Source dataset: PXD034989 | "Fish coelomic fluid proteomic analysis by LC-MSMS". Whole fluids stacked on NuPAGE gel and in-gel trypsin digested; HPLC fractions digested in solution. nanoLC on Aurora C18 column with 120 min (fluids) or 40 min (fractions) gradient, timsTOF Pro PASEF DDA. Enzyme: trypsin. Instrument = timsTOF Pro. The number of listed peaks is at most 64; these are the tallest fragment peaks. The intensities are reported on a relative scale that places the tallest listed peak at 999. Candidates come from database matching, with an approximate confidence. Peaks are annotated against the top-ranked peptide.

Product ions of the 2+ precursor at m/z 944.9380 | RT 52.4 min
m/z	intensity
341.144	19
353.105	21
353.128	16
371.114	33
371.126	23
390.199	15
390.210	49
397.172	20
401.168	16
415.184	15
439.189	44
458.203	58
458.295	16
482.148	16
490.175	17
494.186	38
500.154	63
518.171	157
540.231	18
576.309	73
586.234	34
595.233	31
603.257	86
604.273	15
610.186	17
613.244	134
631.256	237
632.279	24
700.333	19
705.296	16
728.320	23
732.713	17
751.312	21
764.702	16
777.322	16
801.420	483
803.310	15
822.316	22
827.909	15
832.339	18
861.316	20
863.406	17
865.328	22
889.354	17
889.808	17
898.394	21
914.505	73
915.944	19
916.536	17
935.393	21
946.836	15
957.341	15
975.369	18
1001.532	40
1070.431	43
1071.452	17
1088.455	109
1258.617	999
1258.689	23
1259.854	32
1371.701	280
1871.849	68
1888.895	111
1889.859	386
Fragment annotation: {"390.210": "y3 +SQR", "576.309": "y5 +SV", "801.420": "y7 +PQ", "914.505": "y8 +L", "1001.532": "y9 +S", "1258.617": "y11 +PC[Carbamidomethyl]", "1371.701": "y12 +L", "518.171": "b5", "631.256": "b6 +L", "975.369": "b9 +PC[Carbamidomethyl]S", "1088.455": "b10 +L", "613.244": "b6-H2O", "490.175": "a5", "603.257": "a6", "458.203": "internal LPC[Carbamidomethyl]S"}
Potential peptides:
1. GDDTELPC[Carbamidomethyl]SLPQSVSQR - confident
Formula: C76H125N23O31S
Intensity explained: 64%
Bonds covered: 7 of 16